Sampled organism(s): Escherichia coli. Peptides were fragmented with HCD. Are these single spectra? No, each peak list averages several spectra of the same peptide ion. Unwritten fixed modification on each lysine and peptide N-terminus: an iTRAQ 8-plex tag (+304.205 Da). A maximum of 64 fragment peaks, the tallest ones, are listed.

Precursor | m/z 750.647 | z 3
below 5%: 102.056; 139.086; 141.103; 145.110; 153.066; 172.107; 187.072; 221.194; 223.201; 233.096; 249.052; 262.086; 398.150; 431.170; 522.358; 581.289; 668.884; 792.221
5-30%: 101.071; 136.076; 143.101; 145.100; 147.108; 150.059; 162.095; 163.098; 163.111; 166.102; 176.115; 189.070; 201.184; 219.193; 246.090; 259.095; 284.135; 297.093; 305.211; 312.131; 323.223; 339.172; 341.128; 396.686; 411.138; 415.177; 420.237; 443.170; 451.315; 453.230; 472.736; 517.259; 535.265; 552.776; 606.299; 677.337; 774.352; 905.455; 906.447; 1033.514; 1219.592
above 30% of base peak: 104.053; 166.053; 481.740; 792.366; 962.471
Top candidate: N(deam)DAADLGAAGGMGGMGGMGGMM(ox) (60%); or N(deam)DAADLGAAGGMGGMGGMGGM(ox)M (35%)
Localization is not certain.
Protein: Chaperonin GroEL (groEL, P0A6F5)
Location: 527-548
Taxon: Escherichia coli
Peak identities under the best match: y(1)-64 (102.056), immonium M (104.053), y(1) (166.053), DA internal (187.072), GM internal (189.070), y(2)-64 (233.096), GGM internal (246.090), y(2) (297.093), cleaved tag (305.211), y(4) (411.138), b(1) (420.237), b(2)-18 (517.259), b(2) (535.265), b(3) (606.299), b(4) (677.337), b(5)-18 (774.352), b(5) (792.366), b(6) (905.455), b(6) isotope (906.447), b(7) (962.471), b(8) (1033.514)